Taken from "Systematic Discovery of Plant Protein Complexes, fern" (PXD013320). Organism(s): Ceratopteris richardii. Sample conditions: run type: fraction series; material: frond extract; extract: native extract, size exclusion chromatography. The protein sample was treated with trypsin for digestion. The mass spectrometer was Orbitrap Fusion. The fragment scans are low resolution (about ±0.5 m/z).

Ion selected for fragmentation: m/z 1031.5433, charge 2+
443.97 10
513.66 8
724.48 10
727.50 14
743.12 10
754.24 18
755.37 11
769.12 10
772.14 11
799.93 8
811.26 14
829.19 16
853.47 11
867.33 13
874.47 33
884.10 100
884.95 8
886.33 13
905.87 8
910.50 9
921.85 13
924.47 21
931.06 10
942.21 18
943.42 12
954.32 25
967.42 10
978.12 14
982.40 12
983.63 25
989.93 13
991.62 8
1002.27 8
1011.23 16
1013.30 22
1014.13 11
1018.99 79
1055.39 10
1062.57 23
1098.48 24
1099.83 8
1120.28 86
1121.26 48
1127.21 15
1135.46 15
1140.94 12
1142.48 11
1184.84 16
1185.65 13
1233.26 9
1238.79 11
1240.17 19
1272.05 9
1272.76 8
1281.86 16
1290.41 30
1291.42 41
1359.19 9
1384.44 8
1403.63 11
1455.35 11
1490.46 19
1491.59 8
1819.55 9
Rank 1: TAEQAASLGIPLSVLDDHPK
Probability: 0.90
Calculated mass: 2061.0742 Da | Cleavages seen: 5 of 19 | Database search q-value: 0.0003 | Order not shown by the fragments: T1-A6, P11-K20
Annotation:
443.97 10 ?
513.66 8 ?
724.48 10 ?
727.50 14 ?
743.12 10 ?
754.24 18 ?
755.37 11 ?
769.12 10 ?
772.14 11 b8
799.93 8 ?
811.26 14 ?
829.19 16 b9
853.47 11 ?
867.33 13 ?
874.47 33 ?
884.10 100 ?
884.95 8 ?
886.33 13 ?
905.87 8 ?
910.50 9 ?
921.85 13 ?
924.47 21 ?
931.06 10 ?
942.21 18 b10
943.42 12 ?
954.32 25 ?
967.42 10 ?
978.12 14 ?
982.40 12 ?
983.63 25 ?
989.93 13 ?
991.62 8 ?
1002.27 8 ?
1011.23 16 ?
1013.30 22 ?
1014.13 11 ?
1018.99 79 ?
1055.39 10 ?
1062.57 23 ?
1098.48 24 ?
1099.83 8 ?
1120.28 86 y10
1121.26 48 y10 M+1
1127.21 15 ?
1135.46 15 ?
1140.94 12 ?
1142.48 11 ?
1184.84 16 ?
1185.65 13 ?
1233.26 9 ?
1238.79 11 ?
1240.17 19 ?
1272.05 9 ?
1272.76 8 ?
1281.86 16 ?
1290.41 30 y12
1291.42 41 ?
1359.19 9 ?
1384.44 8 ?
1403.63 11 y13
1455.35 11 ?
1490.46 19 y14
1491.59 8 y14 M+1
1819.55 9 ?